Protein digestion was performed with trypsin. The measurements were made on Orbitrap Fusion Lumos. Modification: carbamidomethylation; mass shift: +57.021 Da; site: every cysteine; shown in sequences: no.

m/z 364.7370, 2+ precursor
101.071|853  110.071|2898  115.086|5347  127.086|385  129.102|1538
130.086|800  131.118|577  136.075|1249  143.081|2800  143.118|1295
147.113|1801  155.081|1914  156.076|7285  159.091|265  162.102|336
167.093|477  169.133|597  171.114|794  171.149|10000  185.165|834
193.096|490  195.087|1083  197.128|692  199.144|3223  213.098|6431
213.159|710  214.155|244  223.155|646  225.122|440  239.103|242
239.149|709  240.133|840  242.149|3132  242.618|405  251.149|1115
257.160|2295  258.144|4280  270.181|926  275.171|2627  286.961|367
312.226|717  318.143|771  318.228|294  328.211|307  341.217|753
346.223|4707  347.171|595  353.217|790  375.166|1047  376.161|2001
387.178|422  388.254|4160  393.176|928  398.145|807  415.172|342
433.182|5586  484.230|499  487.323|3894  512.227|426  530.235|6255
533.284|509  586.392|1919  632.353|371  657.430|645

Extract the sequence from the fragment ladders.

The neutral mass calculated from the precursor m/z 364.7370 and charge 2+ is 727.459 Da.

The y ions, taken from the C-terminus, build up from water plus a proton (19.018):
y1 147.113: +128.095 = K
y2 275.171: +128.058 = Q
y3 388.254: +113.083 = L/I
y4 487.323: +99.069 = V
y5 586.392: +99.069 = V
y6 657.430: +71.038 = A
Going from the last y ion to the whole peptide (MH+): 71.04 = A

b series, reading in from the N-terminus, initial value a proton (1.007):
b2 143.081: +142.074 = a mass that would fit A + A
b3 242.149: +99.068 = V
b4 341.217: +99.068 = V
Step from the final b ion to the whole peptide (MH+ - H2O): 369.24 = a gap, not read here

Sequence matched: AAVVLQK (theoretical mass 727.459 Da). Telling L from I takes more than these masses.

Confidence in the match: 0.99
Marked peaks: 101.071 is immonium Q; 115.086 is a2; 129.102 is y1-H2O; 130.086 is y1-NH3; 143.081 is b2; 147.113 is y1; 214.155 is a3; 242.149 is b3; 257.160 is y2-H2O; 258.144 is y2-NH3; 270.181 is internal AVV; 275.171 is y2; 312.226 is internal VVL; 341.217 is b4; 388.254 is y3; 487.323 is y4; 586.392 is y5; 657.430 is y6